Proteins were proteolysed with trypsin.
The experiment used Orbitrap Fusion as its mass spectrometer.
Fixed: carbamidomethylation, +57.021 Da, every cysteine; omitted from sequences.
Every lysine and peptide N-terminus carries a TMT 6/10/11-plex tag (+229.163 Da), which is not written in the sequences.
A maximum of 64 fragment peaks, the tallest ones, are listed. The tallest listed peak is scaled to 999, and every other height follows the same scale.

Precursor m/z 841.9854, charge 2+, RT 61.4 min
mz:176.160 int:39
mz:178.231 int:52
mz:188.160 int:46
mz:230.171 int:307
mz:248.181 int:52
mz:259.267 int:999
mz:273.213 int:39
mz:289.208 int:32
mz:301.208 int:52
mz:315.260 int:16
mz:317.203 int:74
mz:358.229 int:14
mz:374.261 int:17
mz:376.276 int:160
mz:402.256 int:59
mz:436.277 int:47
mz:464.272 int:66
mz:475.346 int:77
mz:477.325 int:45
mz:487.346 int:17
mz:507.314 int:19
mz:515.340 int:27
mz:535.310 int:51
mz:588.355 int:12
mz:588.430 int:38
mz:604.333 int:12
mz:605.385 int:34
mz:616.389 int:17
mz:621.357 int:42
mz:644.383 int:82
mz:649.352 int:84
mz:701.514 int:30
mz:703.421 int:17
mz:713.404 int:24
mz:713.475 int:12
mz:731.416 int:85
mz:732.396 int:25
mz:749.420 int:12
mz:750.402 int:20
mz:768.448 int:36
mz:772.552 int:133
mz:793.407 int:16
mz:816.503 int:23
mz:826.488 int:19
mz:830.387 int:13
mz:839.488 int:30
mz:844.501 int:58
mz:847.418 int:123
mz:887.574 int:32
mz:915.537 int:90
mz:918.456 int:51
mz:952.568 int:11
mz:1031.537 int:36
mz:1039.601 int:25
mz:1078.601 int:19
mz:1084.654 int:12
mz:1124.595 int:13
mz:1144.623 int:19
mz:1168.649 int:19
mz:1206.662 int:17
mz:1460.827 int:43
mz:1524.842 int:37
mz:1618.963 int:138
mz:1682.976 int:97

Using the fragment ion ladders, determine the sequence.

Precursor neutral mass is 1681.956 Da (m/z 841.9854, charge state 2+).

Series: y; read from: C-terminus; start: water plus a proton (19.018):
y1 376.276: +357.258 = K(+229.16)
y2 477.325: +101.049 = T
y3 605.385: +128.060 = Q
y4 768.448: +163.063 = Y
y5 839.488: +71.040 = A
y6 952.568: +113.080 = L/I
y7 1039.601: +87.033 = S
y8 1168.649: +129.048 = E
Mass difference, last y ion to MH+: 514.31 = a gap consistent with E + R, or V + W, after taking off the terminal +229.16

b series, read from the N-terminus, beginning at a proton (1.007):
b1 301.208: +300.201 = A with the terminal +229.16
b2 402.256: +101.048 = T
b3 515.340: +113.084 = L/I
b4 644.383: +129.043 = E
b5 731.416: +87.033 = S
b6 844.501: +113.085 = L/I
b7 915.537: +71.036 = A
b8 1078.601: +163.064 = Y
b9 1206.662: +128.061 = Q
Remainder from the last b ion to MH+ minus water: 458.29 = a gap consistent with K(+229.16) + T

The matching peptide is ATLESLAYQTK; 1681.966 Da is its calculated mass. Telling L from I takes more than these masses.

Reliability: 90%
Peak annotations:
  230.171 intact tag
  273.213 a1
  301.208 b1
  374.261 a2
  376.276 y1
  402.256 b2
  477.325 y2
  487.346 a3
  515.340 b3
  588.355 y3-NH3
  605.385 y3
  616.389 a4
  644.383 b4
  703.421 a5
  713.404 b5-H2O
  731.416 b5
  768.448 y4
  816.503 a6
  826.488 b6-H2O
  839.488 y5
  844.501 b6
  915.537 b7
  952.568 y6
  1039.601 y7
  1078.601 b8
  1168.649 y8
  1206.662 b9
  1682.976 prec